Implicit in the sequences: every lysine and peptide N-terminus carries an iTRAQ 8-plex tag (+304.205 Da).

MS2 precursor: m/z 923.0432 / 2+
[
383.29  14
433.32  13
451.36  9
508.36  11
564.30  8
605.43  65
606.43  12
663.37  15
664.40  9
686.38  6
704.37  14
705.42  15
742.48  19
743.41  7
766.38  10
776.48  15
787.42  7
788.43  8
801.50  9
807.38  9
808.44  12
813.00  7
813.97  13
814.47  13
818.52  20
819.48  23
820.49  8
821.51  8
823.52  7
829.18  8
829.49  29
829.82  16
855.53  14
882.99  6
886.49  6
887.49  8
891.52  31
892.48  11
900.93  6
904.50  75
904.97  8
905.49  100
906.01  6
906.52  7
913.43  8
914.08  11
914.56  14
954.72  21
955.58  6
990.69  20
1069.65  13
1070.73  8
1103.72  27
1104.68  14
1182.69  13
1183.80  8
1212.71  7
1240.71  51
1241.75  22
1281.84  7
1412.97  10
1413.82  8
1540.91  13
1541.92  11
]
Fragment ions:
451.36,y1 +K
508.36,y2 +G
605.43,y3 +P
742.48,y4 +H
855.53,y5 +L
954.72,y6 +V
1069.65,y7 +D
1182.69,y8 +I
1281.84,y9 +V
1412.97,y10 +M
433.32,b1 +Q
564.30,b2 +M
663.37,b3 +V
776.48,b4 +I
891.52,b5 +D
990.69,b6 +V
1103.72,b7 +L
1240.71,b8 +H
1212.71,a8
914.08,parent-H2O²⁺
606.43,y3 M+1
743.41,y4 M+1
892.48,b5 M+1
955.58,y6 M+1
1070.73,y7 M+1
1104.68,b7 M+1
1183.80,y8 M+1
1241.75,b8 M+1
1413.82,y10 M+1
Matches:
1. QMVIDVLHPGK [0.99]
Modified residues: only the fixed ones | From protein: Small ribosomal subunit protein eS24 (RPS24, P62847) | Location: 22-32 | Observed mass: 1844.072 Da | Order not fixed by the main ion series: none

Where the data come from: Sample origin: Homo sapiens. The sample: material: brain frontal lobe extract; clinical group: non-dementia postmortem; extract: streptavidin affinity capture eluate with biotinylated somatostatin peptide baits; mixed baits: SST28, SST14, SST14Δ7–10 control. The digest was prepared with trypsin. The peptide ions were fragmented by CID; the mass spectrometer was Orbitrap Fusion ETD. Low-resolution MS/MS; allow 0.5 m/z on fragment masses.